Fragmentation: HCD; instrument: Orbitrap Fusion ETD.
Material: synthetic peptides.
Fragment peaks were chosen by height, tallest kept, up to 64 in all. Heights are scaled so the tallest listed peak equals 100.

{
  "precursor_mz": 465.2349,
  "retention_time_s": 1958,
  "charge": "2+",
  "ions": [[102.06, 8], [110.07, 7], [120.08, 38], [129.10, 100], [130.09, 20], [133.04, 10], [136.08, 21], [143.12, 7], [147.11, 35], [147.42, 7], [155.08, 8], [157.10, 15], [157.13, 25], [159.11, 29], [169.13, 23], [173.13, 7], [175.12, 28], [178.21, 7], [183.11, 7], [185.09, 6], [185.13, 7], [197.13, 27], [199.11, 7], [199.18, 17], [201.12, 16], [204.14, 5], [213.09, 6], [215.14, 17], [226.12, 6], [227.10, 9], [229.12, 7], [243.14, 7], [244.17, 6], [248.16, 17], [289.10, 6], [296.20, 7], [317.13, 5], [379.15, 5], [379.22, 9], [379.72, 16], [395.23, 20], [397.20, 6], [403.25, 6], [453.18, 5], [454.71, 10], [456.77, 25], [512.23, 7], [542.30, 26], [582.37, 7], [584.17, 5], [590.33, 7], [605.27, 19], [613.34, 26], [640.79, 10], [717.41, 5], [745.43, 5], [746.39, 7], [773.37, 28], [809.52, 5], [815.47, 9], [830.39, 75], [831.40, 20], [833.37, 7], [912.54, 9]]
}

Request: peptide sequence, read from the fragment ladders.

Precursor (2+) at m/z 465.2349: neutral mass 928.455 Da.

Start at 19.018 (water plus a proton) and follow the y series from the C-terminus:
y1 147.11: +128.09 = K
y2 248.16: +101.05 = T
y3 395.23: +147.07 = F
y4 542.30: +147.07 = F
y5 613.34: +71.04 = A
y6 773.37: +160.03 = C(+57.02)
y7 830.39: +57.02 = G
The gap from the last y ion to the whole peptide (MH+) is 99.07, which corresponds to V

b ladder, read from the N-terminal end, beginning with a proton (1.007):
b ion 157.10: +156.09 = tentatively R, or G + V, order unknown
b ion 317.13: +160.03 = C(+57.02)

VGC[Carbamidomethyl]AFFTK is the matched peptide, and its calculated mass is 928.448 Da.

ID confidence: very high
What each peak is:
120.08  imm. F
129.10  a2
130.09  y1-NH3
133.04  imm. C(cam)
147.11  y1
157.10  b2
248.16  y2
289.10  internal GC[Carbamidomethyl]A
317.13  b3
379.15  internal C[Carbamidomethyl]AF
395.23  y3
542.30  y4
613.34  y5
773.37  y6
830.39  y7
831.40  y7 iso1